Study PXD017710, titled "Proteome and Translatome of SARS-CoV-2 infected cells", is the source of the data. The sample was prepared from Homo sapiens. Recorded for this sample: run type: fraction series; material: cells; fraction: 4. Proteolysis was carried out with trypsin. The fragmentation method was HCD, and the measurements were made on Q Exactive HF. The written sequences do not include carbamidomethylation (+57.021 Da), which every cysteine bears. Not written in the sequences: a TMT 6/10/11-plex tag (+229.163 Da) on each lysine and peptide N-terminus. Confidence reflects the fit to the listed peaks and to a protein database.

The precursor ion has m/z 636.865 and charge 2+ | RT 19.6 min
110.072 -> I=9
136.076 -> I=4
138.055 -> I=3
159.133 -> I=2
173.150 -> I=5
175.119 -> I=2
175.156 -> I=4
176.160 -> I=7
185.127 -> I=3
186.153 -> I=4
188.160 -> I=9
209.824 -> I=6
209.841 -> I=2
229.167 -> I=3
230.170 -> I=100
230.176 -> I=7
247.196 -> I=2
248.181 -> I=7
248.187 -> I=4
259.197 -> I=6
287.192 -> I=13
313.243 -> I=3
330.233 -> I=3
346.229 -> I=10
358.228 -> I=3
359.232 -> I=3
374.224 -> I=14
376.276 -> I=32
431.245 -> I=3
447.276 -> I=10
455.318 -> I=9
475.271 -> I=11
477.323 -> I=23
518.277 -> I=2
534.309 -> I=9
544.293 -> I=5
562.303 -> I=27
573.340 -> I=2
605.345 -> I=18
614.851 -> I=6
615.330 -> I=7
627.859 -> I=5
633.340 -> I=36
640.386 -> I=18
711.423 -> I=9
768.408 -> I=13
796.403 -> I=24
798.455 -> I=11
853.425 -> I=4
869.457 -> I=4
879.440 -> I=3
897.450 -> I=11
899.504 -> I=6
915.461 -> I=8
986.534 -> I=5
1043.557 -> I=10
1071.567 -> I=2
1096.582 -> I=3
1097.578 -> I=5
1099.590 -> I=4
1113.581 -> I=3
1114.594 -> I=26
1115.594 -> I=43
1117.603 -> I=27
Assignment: GSTSAYTK (99%)
PTMs: only the fixed ones; Chemical formula: C50[13C]8H95N11[15N]2O18; Matched intensity: 64%; Backbone bonds with an ion: 7 of 7; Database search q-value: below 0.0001; Protein: Snurportin-1 (SNUPN, O95149); Species: Homo sapiens
Explained peaks: y1 at 376.276, y2 at 477.323, y3 at 640.386, y4 at 711.423, y5 at 798.455, y6 at 899.504, y7 at 986.534, b1 at 287.192, b2 at 374.224, b3 at 475.271, b4 at 562.303, b5 at 633.340, b6 at 796.403, b7 at 897.450, b4-H2O at 544.293, b5-H2O at 615.330, b7-H2O at 879.440, a1 at 259.197, a2 at 346.229, a3 at 447.276, a4 at 534.309, a5 at 605.345, a6 at 768.408, a7 at 869.457, precursor-H2O++ at 627.859, immonium Y at 136.076, whole tag at 230.170